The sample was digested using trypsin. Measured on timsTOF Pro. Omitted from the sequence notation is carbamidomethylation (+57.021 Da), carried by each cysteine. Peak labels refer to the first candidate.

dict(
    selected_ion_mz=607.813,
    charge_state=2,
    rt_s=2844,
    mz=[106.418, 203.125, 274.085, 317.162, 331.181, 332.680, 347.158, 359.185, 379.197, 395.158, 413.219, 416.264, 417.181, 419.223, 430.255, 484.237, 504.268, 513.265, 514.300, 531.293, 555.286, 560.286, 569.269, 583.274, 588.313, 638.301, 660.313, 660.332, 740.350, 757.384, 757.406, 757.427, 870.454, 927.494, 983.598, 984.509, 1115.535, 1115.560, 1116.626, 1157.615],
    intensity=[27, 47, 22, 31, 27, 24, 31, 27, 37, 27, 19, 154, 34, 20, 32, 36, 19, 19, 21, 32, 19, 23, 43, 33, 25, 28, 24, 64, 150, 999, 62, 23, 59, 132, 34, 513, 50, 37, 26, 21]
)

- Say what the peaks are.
  416.264	y4
531.293	y5 +D
660.332	y6 +E
757.384	y7 +P
379.197	y7^2
870.454	y8 +L
927.494	y9 +G
984.509	y10 +G
1115.560	y11 +M
555.286	b6
740.350	y7-NH3
484.237	y10-NH3^2
203.125	a2
583.274	int. PEDGLA

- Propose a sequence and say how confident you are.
  VMGGLPEDGLAR
Probability: 99%

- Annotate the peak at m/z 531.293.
  The ion y5 gives the peak at m/z 531.293; it corresponds to the last 5 residues (DGLAR), charge 1+.

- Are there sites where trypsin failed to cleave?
  No missed sites.

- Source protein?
  Vitellogenin-2-like (LOC116055329, A0A8D0ADA5, Sander lucioperca), residues 31 to 42 (not unique: other genes encoding it, 6).

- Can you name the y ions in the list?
  y4, y5, y6, y7, y8, y9, y10 and y11.